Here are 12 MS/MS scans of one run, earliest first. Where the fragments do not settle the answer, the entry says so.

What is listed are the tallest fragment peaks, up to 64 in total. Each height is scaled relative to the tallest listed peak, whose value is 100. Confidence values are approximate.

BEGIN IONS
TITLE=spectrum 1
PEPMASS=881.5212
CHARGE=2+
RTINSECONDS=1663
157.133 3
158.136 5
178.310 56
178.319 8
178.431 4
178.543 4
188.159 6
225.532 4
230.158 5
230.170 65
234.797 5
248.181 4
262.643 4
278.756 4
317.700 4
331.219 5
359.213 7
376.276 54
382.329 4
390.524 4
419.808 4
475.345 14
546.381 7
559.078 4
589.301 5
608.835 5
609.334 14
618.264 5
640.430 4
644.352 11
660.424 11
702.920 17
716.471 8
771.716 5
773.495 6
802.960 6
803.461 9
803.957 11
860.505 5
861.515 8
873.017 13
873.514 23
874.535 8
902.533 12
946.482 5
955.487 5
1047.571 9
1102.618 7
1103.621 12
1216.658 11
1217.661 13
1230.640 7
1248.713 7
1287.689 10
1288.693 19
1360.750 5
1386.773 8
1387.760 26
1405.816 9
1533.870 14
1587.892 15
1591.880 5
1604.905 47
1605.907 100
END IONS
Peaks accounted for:
y1 +K[TMT6plex]: 376.276
y2 +V: 475.345
y3 +A: 546.381
y4 +N: 660.424
y6 +AE: 860.505
b1 +[TMT6plex]-E: 359.213
b2 +K[TMT6plex]: 716.471
b3 +G: 773.495
b4 +E: 902.533
b6 +AE: 1102.618
b7 +N: 1216.658
b7++: 608.835
b8 +A: 1287.689
b8++: 644.352
b9 +V: 1386.773
a1: 331.219
a4: 874.535
whole tag: 230.170
b7 M+1: 1217.661
Rank 1: [TMT6plex]-EK[TMT6plex]GEAENAVK[TMT6plex] - almost certain
Error: +2.1 ppm | Cleavage: one end was not made by the enzyme | Order not shown by the fragments: A5-E6

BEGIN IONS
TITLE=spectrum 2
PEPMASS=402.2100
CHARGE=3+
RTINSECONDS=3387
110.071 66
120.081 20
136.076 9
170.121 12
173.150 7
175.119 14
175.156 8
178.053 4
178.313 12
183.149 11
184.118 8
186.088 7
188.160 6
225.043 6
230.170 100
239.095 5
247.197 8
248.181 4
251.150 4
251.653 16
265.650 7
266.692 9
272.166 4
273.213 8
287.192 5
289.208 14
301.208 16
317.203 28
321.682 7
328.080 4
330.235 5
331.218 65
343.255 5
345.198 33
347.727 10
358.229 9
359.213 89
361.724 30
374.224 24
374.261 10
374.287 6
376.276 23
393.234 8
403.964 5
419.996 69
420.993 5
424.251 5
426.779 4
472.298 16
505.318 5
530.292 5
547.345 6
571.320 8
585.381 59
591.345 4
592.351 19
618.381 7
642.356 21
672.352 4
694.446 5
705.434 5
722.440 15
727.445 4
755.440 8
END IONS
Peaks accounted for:
b1++ +[TMT6plex]-H: 184.118
b2 +G: 424.251
b3 +F: 571.320
b4 +A: 642.356
b4++: 321.682
b5 +I: 755.440
a5: 727.445
imm H: 110.071
imm F: 120.081
imm Y: 136.076
whole tag: 230.170
Rank 1: [TMT6plex]-HGFAIHMY - less likely

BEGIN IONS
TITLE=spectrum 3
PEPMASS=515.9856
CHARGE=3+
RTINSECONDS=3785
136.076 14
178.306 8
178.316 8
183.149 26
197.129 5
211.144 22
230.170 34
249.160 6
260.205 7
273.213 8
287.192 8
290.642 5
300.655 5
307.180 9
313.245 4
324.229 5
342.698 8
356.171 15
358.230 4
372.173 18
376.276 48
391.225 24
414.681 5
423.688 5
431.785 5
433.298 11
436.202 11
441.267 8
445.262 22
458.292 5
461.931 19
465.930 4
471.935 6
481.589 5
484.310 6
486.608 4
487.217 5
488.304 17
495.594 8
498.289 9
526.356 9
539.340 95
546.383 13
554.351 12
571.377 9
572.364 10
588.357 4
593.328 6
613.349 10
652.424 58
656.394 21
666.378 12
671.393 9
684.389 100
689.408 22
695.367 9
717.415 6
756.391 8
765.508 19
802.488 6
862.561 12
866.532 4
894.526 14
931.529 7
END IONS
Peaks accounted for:
y1 +K[TMT6plex]: 376.276
y2 +Y: 539.340
y3 +L: 652.424
y4 +L: 765.508
y5 +P: 862.561
y5++: 431.785
b1 +[TMT6plex]-G: 287.192
b2 +A: 358.230
b3 +S: 445.262
b5 +AP: 613.349
b6 +A: 684.389
b8 +PL: 894.526
b4-H2O: 498.289
b6-H2O: 666.378
a6: 656.394
a8: 866.532
internal PL-CO: 183.149
internal PL: 211.144
internal PLL: 324.229
imm Y: 136.076
whole tag: 230.170
Rank 1: [TMT6plex]-GASAPAPLLYK[TMT6plex] - almost certain
Error: +1.1 ppm | Cleavage: one end was not made by the enzyme | Order not shown by the fragments: A4-P5

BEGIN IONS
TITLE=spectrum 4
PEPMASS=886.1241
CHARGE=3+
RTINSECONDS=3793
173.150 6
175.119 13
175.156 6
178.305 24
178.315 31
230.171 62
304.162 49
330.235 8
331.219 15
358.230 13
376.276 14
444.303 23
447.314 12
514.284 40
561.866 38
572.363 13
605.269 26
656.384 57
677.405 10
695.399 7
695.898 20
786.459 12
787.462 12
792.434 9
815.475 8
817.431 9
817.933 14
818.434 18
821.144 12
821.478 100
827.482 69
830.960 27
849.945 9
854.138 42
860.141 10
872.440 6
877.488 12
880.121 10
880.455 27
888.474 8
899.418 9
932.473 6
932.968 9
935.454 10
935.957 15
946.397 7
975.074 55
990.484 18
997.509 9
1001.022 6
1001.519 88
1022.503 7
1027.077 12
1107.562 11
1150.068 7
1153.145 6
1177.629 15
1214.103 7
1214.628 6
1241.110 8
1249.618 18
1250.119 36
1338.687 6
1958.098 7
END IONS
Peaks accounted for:
y1 +K[TMT6plex]: 376.276
y2 +A: 447.314
y4 +TE: 677.405
y5 +D: 792.434
b1 +[TMT6plex]-Q: 358.230
b3 +TL: 572.363
b5 +VD: 786.459
b8++ +K[TMT6plex]MD: 695.399
b10++ +ED: 817.431
a1: 330.235
whole tag: 230.171
b8++ M+1: 695.898
b5 M+1: 787.462
b10++ M+1: 817.933
b10++ M+2: 818.434
Rank 1: [TMT6plex]-QTLVDK[TMT6plex]MDEDNDDTEAK[TMT6plex] at M+2 - highly likely
Order not shown by the fragments: T2-L3, V4-D5, K6-D8, E9-D10, N11-D12, T14-E15

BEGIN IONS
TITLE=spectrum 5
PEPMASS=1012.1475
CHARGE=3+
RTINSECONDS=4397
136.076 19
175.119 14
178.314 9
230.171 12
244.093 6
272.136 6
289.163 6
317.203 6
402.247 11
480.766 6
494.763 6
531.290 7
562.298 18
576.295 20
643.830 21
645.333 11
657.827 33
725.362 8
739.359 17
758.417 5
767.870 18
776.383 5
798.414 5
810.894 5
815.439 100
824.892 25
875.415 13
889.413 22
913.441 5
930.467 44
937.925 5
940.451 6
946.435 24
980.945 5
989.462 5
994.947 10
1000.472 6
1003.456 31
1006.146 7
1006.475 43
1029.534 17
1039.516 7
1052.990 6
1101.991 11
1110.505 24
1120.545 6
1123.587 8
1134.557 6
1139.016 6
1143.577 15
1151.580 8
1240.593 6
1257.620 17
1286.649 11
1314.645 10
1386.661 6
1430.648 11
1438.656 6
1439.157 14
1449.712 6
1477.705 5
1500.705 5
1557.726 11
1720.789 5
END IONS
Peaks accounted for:
y1 +R: 175.119
y2 +N: 289.163
y3 +L: 402.247
y4 +E: 531.290
y5 +N: 645.333
y6 +L: 758.417
y7 +G: 815.439
y8 +D: 930.467
y9 +V: 1029.534
y10 +N: 1143.577
y11 +N: 1257.620
y12 +E: 1386.661
y13 +N: 1500.705
y14 +G: 1557.726
y15 +Y: 1720.789
b1 +[TMT6plex]-S: 317.203
b7++: 494.763
b8 +Y: 1151.580
b8++: 576.295
b9 +Y: 1314.645
b9++: 657.827
b10 +Y: 1477.705
b10++: 739.359
b11++ +G: 767.870
b12++ +N: 824.892
b13++ +E: 889.413
b14++ +N: 946.435
b15++ +N: 1003.456
b16++ +V: 1052.990
b17++ +D: 1110.505
b18++ +G: 1139.016
y2-NH3: 272.136
y7-NH3: 798.414
y8-NH3: 913.441
y11-NH3: 1240.593
b8-NH3: 1134.557
b14-NH3++: 937.925
b15-NH3++: 994.947
b17-NH3++: 1101.991
a8: 1123.587
a9: 1286.649
a10: 1449.712
p-H2O+++: 1006.146
p-NH3+++: 1006.475
internal NE: 244.093
imm Y: 136.076
whole tag: 230.171
Rank 1: [TMT6plex]-SWGR[Methyl]GNSYYYGNENNVDGLNELNR - more likely than not

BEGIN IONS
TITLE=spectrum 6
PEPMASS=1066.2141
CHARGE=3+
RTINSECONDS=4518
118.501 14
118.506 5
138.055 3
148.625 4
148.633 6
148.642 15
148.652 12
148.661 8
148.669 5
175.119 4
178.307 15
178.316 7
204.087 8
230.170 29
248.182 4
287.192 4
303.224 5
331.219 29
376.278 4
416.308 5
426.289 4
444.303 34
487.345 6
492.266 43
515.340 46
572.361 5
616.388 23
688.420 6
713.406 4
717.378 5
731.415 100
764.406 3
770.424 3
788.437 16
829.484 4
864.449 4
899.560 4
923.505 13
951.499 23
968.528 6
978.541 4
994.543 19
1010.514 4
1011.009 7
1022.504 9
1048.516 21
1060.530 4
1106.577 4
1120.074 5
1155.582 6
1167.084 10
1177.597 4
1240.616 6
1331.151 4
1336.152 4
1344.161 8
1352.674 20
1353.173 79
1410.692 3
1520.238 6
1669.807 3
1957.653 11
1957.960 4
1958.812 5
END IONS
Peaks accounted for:
y1 +R: 175.119
y15: 1669.807
y18++ +PPR: 1010.514
y21++ +PSQ[Deamidated]: 1167.084
y22++ +F: 1240.616
y24++ +PQ: 1353.173
y25++ +D: 1410.692
b2 +[TMT6plex]-FD: 492.266
b4 +PQ: 717.378
b5 +F: 864.449
b7 +PS: 1048.516
b11++: 764.406
b17++: 1120.074
b18++ +A: 1155.582
y24-H2O++: 1344.161
p-NH3+++: 1060.530
whole tag: 230.170
y18++ M+1: 1011.009
Rank 1: [TMT6plex]-FDPQFPSQ[Deamidated]PPRPQFPNQAPNQQSTGR - more likely than not

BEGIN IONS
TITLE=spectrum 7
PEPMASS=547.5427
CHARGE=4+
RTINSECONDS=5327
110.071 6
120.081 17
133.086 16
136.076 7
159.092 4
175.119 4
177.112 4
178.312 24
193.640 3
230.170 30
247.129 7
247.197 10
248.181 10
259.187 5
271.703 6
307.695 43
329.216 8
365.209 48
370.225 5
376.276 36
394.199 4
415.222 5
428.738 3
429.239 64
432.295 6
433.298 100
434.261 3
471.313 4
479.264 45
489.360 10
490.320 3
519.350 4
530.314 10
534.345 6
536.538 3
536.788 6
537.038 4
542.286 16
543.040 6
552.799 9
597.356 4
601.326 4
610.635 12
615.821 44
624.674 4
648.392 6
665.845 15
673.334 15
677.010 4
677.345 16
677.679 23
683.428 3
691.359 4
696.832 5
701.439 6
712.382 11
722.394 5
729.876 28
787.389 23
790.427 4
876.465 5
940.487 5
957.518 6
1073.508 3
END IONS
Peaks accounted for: none made
Rank 1: not identified

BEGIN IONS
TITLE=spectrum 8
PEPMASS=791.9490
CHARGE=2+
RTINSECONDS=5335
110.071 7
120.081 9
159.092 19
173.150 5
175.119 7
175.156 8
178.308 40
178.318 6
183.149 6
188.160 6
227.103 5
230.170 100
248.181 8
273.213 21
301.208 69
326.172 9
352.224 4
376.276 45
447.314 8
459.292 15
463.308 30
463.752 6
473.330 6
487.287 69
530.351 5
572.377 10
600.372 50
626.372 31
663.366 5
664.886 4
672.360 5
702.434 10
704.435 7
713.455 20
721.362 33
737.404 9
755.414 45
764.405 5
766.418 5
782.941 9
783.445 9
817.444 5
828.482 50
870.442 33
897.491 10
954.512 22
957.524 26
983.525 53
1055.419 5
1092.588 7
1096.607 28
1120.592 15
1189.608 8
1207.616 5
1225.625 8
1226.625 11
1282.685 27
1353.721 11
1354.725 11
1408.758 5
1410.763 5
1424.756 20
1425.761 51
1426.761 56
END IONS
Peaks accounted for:
y1 +K[TMT6plex]: 376.276
y2 +S: 463.308
y3 +Y: 626.372
y4 +E: 755.414
y5 +D: 870.442
y6 +L: 983.525
y7 +I: 1096.607
y8 +W: 1282.685
b1 +[TMT6plex]-A: 301.208
b2 +W: 487.287
b3 +I: 600.372
b4 +L: 713.455
b5 +D: 828.482
b6 +E: 957.524
b7 +Y: 1120.592
b8 +S: 1207.616
y4-H2O: 737.404
b8-H2O: 1189.608
a1: 273.213
a2: 459.292
a3: 572.377
a7: 1092.588
p-H2O++: 782.941
imm W: 159.092
whole tag: 230.170
p-H2O++ M+1: 783.445
Rank 1: [TMT6plex]-AWILDEYSK[TMT6plex] - almost certain
Error: +1.6 ppm | Cleavage: one end was not made by the enzyme | Order not shown by the fragments: none

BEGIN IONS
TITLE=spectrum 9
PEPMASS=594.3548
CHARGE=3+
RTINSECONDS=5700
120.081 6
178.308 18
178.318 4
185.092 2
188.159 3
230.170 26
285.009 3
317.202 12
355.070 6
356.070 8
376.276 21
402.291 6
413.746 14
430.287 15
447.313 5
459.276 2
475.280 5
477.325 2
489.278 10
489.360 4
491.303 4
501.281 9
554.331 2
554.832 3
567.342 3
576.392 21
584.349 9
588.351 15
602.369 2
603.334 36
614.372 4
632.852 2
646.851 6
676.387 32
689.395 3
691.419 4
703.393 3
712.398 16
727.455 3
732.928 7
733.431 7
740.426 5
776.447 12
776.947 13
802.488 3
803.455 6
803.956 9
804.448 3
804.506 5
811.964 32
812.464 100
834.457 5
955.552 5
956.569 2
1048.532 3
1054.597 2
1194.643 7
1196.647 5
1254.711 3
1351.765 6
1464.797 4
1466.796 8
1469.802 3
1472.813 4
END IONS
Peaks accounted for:
y1 +K[TMT6plex]: 376.276
y2 +L: 489.360
y3 +S: 576.392
y4 +D: 691.419
y5 +L: 804.506
y7 +VE[Cation:Na]: 1054.597
y8++ +I: 584.349
y9 +S: 1254.711
y10 +P: 1351.765
y10++: 676.387
y11++ +I: 732.928
b1 +[TMT6plex]-S: 317.202
b2 +I: 430.287
b4 +PS: 614.372
b5 +I: 727.455
a2: 402.291
p-H2O+++: 588.351
whole tag: 230.170
y11++ M+1: 733.431
Rank 1: [TMT6plex]-SIPSIVELDSLK[TMT6plex] and a sodium ion in place of a proton (+21.982 Da), position not fixed by the fragments - highly likely

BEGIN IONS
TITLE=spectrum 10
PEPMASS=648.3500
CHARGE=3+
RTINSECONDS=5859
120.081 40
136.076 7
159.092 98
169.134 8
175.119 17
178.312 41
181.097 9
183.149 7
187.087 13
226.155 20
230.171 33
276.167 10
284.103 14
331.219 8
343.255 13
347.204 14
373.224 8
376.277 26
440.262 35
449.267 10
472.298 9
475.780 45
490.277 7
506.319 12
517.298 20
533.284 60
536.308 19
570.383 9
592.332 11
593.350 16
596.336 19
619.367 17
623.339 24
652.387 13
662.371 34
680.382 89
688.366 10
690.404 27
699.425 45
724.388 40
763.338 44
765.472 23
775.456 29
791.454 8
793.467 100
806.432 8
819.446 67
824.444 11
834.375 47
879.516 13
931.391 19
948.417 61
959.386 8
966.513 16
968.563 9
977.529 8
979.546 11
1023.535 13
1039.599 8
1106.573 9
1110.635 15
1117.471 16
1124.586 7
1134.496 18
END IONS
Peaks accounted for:
y1 +K[TMT6plex]: 376.277
y2 +C[Carbamidomethyl]: 536.308
y3 +S: 623.339
y4 +T: 724.388
y7 +GT[Dehydrated]I: 977.529
b2 +[TMT6plex]-EL: 472.298
b3 +F: 619.367
b4 +A: 690.404
b5 +E: 819.446
b6 +F: 966.513
b7 +G: 1023.535
b8 +T[Dehydrated]: 1106.573
a1: 331.219
a5: 791.454
imm F: 120.081
whole tag: 230.171
Rank 1: [TMT6plex]-ELFAEFGT[Dehydrated]ITSC[Carbamidomethyl]K[TMT6plex] - highly likely
Error: +0.3 ppm | Order not shown by the fragments: E1-L2

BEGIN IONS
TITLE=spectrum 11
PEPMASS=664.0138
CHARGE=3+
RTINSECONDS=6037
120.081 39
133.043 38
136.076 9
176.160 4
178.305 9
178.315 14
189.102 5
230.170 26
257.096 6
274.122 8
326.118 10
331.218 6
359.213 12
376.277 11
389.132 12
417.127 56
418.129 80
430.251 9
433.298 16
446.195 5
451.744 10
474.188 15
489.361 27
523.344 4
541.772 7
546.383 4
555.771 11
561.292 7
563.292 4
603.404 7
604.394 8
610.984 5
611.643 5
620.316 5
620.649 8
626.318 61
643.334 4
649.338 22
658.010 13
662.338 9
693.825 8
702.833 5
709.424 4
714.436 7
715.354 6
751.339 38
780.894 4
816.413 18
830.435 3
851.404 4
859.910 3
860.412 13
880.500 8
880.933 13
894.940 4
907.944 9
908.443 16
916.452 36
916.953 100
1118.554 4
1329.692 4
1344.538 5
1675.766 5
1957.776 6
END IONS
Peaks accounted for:
y2 +K[TMT6plex]L: 489.361
y3 +D: 604.394
y5++ +FE[Cation:Na]: 451.744
y7 +SE: 1118.554
y11++: 780.894
y12++ +A: 816.413
b1 +[TMT6plex]-E: 359.213
b2 +A: 430.251
b3 +M: 561.292
b4 +T: 662.338
a1: 331.218
p-H2O+++: 658.010
imm F: 120.081
whole tag: 230.170
Rank 1: [TMT6plex]-EAMTPLSEFEDK[TMT6plex]L with a sodium ion in place of a proton (+21.982 Da) (unlocalised) - more likely than not

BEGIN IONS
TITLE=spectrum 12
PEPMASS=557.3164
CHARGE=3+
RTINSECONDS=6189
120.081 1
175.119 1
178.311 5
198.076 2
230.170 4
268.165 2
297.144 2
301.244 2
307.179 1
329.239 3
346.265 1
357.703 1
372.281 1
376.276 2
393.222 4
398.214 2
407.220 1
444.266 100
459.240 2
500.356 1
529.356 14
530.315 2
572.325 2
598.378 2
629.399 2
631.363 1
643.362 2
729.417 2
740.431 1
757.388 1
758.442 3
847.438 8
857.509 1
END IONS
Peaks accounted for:
y1 +R: 175.119
y4 +LVL: 500.356
y5 +E: 629.399
y6 +E: 758.442
y7 +V: 857.509
b2 +[TMT6plex]-DN: 459.240
b3 +L: 572.325
b4 +A: 643.362
y6-H2O: 740.431
whole tag: 230.170
Rank 1: [TMT6plex]-DNLATS[Dehydrated]VEELVLR - less likely / [TMT6plex]-DNLAT[Dehydrated]SVEELVLR - less likely

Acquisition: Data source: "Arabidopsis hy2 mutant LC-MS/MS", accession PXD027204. The sample analysed here came from Arabidopsis thaliana. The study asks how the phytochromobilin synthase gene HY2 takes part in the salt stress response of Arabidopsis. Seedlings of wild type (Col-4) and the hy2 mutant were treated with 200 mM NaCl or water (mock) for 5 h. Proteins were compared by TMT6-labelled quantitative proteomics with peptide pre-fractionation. Sample details: strain: Col-4; material: seedlings; genotype: wild type; medium: half-strength Murashige and Skoog, 1% sucrose, agar; fraction: 5. Enzyme used for proteolysis: trypsin. Mass spectrometer: Orbitrap Fusion Lumos. Fragmentation method: HCD.